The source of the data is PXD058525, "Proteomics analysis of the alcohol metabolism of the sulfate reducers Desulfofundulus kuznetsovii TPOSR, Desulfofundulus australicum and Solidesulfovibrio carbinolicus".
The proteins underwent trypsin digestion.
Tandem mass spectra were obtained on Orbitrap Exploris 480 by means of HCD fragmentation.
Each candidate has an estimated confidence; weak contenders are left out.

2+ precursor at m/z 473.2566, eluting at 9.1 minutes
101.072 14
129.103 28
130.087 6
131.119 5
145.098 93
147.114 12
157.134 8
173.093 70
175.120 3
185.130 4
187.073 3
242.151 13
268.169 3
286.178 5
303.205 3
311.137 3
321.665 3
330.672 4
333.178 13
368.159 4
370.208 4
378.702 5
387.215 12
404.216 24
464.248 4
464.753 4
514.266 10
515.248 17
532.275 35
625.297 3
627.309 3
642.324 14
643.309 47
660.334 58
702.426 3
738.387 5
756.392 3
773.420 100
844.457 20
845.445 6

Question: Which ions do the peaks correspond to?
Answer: 101.072 -> Imm-Q, 129.103 -> y1-H2O, 130.087 -> y1-NH3, 145.098 -> a2, 147.114 -> y1, 157.134 -> AL-CO internal, 173.093 -> b2, 185.130 -> AL internal, 187.073 -> GE internal, 242.151 -> LQ internal, 268.169 -> b3-H2O, 286.178 -> b3, 321.665 -> y6-H2O++, 330.672 -> y6++, 333.178 -> y3, 370.208 -> LQQ internal, 378.702 -> y7-NH3++, 387.215 -> y7++, 404.216 -> y4, 464.248 -> p-H2O++, 464.753 -> p-H2O++ 13C, 514.266 -> y5-H2O, 515.248 -> y5-NH3, 532.275 -> y5, 642.324 -> y6-H2O, 643.309 -> y6-NH3, 660.334 -> y6, 756.392 -> y7-NH3, 773.420 -> y7, 844.457 -> y8

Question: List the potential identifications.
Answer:
1. TALQQAGEK [99%]

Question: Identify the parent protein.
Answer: Type I-C CRISPR-associated protein Cas8c/Csd1 (cas8c, A0A4P6HIV2, Solidesulfovibrio carbinolicus), residues 563 to 571.